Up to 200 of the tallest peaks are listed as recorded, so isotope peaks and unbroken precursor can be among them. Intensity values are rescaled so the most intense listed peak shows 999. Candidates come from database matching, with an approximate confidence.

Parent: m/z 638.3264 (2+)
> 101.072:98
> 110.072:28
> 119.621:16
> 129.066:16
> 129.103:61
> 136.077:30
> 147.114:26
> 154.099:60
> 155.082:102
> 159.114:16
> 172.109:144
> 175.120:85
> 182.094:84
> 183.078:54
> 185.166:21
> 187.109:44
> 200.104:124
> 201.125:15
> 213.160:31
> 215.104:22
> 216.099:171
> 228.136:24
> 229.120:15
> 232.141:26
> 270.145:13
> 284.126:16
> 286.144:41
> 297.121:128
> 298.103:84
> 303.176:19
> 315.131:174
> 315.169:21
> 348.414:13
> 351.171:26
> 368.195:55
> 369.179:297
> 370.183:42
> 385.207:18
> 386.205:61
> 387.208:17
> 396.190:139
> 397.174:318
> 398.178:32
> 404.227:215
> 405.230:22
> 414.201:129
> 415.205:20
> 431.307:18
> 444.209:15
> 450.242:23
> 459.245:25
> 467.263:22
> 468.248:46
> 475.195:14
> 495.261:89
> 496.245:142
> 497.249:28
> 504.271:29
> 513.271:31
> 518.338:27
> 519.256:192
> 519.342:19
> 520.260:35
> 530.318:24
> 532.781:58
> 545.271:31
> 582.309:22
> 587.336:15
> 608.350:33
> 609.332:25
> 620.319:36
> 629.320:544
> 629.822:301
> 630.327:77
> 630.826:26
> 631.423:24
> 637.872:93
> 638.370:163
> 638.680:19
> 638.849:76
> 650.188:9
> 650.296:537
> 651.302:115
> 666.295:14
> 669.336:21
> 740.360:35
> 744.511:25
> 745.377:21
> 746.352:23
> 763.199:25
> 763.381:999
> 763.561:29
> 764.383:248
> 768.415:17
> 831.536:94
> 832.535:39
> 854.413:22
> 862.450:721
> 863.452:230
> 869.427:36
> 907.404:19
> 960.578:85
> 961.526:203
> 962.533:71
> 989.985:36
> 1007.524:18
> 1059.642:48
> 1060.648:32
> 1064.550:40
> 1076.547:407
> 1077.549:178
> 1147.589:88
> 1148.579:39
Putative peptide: QADVVLMDTAGR (high)
Formula: C52H90N16O19S | Calculated mass: 1274.6289 Da | Precursor mass error: +7.3 ppm | Intensity explained: 75% | Backbone bonds with an ion: 11 of 11 | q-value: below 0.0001 | Taxon: Acididesulfobacillus acetoxydans | Precursor neutral mass: 1274.638 Da
Matched peaks: 175.120 [y_1], 232.141 [y_2], 303.176 [y_3], 404.227 [y_4], 519.256 [y_5], 650.296 [y_6], 763.381 [y_7], 862.450 [y_8], 961.526 [y_9], 1076.547 [y_10], 1147.589 [y_11], 200.104 [b_2], 315.131 [b_3], 414.201 [b_4], 513.271 [b_5], 745.377 [y_7-18], 746.352 [y_7-17], 182.094 [b_2-18], 183.078 [b_2-17], 297.121 [b_3-18], 298.103 [b_3-17], 396.190 [b_4-18], 397.174 [b_4-17], 495.261 [b_5-18], 496.245 [b_5-17], 608.350 [b_6-18], 609.332 [b_6-17], 854.413 [b_8-18], 101.072 [a_1], 172.109 [a_2], 386.205 [a_4], 629.320 [p-18(2+)], 129.066 [internal-AG], 185.166 [internal-VL-28], 187.109 [internal-DV-28], 213.160 [internal-VL], 215.104 [internal-DV], 286.144 [internal-ADV], 387.208 [a_4+i], 398.178 [b_4-17+i], 405.230 [y_4+i], 415.205 [b_4+i], 497.249 [b_5-17+i], 520.260 [y_5+i], 629.822 [p-18(2+)+i], 630.327 [p-18(2+)+2i], 630.826 [p-18(2+)+3i], 651.302 [y_6+i], 764.383 [y_7+i], 863.452 [y_8+i], 962.533 [y_9+i], 1077.549 [y_10+i]
Another precursor seems to contribute: TNVESLISKGVK/2 at m/z 637.87, with 147.114 [y_1], 216.099 [b_2], 315.169 [b_3], 444.209 [b_4], 831.536 [y_8], 960.578 [y_9], 1059.642 [y_10]

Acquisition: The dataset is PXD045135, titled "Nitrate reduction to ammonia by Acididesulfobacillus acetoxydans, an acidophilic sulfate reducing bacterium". Organism(s): Acididesulfobacillus acetoxydans. Recorded for this sample: strain: DSM 29876; material: cells; medium: anoxic basal medium with glycerol and yeast extract; time: mid-exponential phase; treatment: nitrate as electron acceptor (20 mM nitrate). The peptides result from digestion with trypsin. MS/MS on Orbitrap Exploris 480, fragmentation by HCD.